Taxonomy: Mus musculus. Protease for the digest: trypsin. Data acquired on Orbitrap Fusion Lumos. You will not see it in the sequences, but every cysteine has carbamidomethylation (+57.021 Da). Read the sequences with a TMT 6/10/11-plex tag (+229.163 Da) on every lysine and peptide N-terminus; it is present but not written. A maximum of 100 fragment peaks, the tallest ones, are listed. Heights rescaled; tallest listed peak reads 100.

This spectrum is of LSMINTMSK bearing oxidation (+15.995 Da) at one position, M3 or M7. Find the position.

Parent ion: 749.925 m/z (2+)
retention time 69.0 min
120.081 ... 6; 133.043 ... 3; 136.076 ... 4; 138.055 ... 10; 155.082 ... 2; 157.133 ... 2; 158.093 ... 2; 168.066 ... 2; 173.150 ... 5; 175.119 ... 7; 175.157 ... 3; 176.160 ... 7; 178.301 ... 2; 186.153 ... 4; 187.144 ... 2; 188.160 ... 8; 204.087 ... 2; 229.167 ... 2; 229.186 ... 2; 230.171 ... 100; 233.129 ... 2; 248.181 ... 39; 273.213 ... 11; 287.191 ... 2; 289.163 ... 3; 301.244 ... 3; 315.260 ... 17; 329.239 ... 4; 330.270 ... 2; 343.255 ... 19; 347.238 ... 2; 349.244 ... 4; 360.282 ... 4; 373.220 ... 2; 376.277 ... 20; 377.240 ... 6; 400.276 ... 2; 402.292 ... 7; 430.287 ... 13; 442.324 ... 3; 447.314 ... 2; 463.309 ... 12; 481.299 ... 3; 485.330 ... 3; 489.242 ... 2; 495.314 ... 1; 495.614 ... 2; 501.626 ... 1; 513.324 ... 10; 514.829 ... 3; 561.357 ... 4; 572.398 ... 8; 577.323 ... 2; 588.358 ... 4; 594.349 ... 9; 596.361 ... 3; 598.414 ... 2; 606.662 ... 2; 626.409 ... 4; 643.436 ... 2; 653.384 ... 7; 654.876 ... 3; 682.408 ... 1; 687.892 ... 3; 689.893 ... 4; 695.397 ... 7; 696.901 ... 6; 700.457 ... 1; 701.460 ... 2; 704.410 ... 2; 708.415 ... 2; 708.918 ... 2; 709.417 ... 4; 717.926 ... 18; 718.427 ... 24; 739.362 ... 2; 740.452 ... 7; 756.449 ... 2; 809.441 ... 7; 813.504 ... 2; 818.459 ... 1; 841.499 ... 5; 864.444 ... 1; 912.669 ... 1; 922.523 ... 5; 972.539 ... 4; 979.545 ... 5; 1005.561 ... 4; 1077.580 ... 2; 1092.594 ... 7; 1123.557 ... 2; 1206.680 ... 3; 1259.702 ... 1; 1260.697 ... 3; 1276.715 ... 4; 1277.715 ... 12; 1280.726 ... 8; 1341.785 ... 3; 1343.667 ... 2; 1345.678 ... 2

M3, not M7, is consistent with y3 at 594.349, y4 at 695.397 and y5 at 809.441. site: M3 | peptide: LSM(+15.99)INTMSK.

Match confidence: 99%
Fragment annotation:
230.17	cleaved tag
718.43	parent-CH4SO++ iso1
376.28	y1
343.26	b1
717.93	parent-CH4SO++
315.26	a1
430.29	b2
463.31	y2
513.32	b3-CH4SO
594.35	y3
809.44	y5
695.40	y4
740.45	b5-CH4SO
1092.59	y8-CH4SO
402.29	a2
922.52	y6
841.50	b6-CH4SO
626.41	b4-CH4SO
1005.56	y7-CH4SO
972.54	b7-CH4SO
577.32	b3